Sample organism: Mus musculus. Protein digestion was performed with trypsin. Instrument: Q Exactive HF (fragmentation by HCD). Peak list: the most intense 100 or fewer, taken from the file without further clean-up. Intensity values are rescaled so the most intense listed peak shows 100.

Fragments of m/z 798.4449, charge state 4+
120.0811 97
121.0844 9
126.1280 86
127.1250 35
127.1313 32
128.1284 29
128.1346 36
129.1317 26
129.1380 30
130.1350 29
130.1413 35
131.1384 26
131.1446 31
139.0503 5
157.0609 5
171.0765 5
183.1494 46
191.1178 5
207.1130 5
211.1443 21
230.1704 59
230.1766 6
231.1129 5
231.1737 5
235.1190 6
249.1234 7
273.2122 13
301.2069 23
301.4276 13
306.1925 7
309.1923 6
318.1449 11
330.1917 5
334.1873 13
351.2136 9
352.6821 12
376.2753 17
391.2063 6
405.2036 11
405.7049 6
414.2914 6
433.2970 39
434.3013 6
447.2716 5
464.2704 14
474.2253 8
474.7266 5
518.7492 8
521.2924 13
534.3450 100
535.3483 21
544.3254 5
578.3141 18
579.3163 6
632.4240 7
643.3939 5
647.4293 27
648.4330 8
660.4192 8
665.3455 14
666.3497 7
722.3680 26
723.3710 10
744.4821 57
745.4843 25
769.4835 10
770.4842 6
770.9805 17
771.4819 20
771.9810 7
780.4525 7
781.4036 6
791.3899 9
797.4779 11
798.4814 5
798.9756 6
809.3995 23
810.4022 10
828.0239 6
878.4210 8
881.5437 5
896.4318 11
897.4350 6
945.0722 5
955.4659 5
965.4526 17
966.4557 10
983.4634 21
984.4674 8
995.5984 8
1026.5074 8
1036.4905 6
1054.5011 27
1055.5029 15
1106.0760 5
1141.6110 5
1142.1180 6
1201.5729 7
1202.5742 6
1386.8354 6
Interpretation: (tmt)-AYGGSGSSSAFTSFLPPRPLVHPLTGK(tmt) picked at isotope +1
Match confidence: 0.90
Lower-ranked matches: none
Mods: a TMT 6/10/11-plex tag on the N-terminus and a TMT 6/10/11-plex tag on K27 | Molecular formula: C141[13C]8H231N35[15N]2O40 | Intensity explained: 86% | Backbone bonds with an ion: 18 of 26 | Protein match: SH3 and multiple ankyrin repeat domains protein 1 (Shank1, D3YZU1) | Location: 1323-1349 | Organism: Mus musculus | Neutral mass: 3189.750 Da (M+1 peak) | Order not shown by the fragments: T12-L15, P16-V21
Marked peaks: 376.28 (y1); 433.30 (y2); 534.35 (y3); 647.43 (y4); 744.48 (y5); 881.54 (y6); 770.98 (y12^2); 301.21 (b1); 464.27 (b2); 521.29 (b3); 578.31 (b4); 665.35 (b5); 722.37 (b6); 809.40 (b7); 896.43 (b8); 983.46 (b9); 1054.50 (b10); 1201.57 (b11); 791.39 (b7-H2O); 878.42 (b8-H2O); 965.45 (b9-H2O); 1036.49 (b10-H2O); 273.21 (a1); 781.40 (a7); 955.47 (a9); 1026.51 (a10); 183.15 (int LP-CO); 211.14 (int LP); 231.11 (int FT-H2O); 235.12 (int HP); 249.12 (int FT); 334.19 (int VHP); 351.21 (int PPR); 447.27 (int PLVH); 544.33 (int PLVHP); 660.42 (int PPRPLV); 120.08 (imm F); 230.17 (whole tag); 126.13 (reporter); 127.13 (reporter); 127.13 (reporter); 128.13 (reporter); 128.13 (reporter); 129.13 (reporter); 129.14 (reporter); 130.14 (reporter); 130.14 (reporter); 131.14 (reporter); 131.14 (reporter); 121.08 (imm F M+1); 231.17 (whole tag M+1); 434.30 (y2 M+1); 535.35 (y3 M+1); 579.32 (b4 M+1); 648.43 (y4 M+1); 666.35 (b5 M+1); 723.37 (b6 M+1); 745.48 (y5 M+1); 771.48 (y12^2 M+1); 771.98 (y12^2 M+2); 810.40 (b7 M+1); 897.44 (b8 M+1); 966.46 (b9-H2O M+1); 984.47 (b9 M+1); 1055.50 (b10 M+1); 1202.57 (b11 M+1)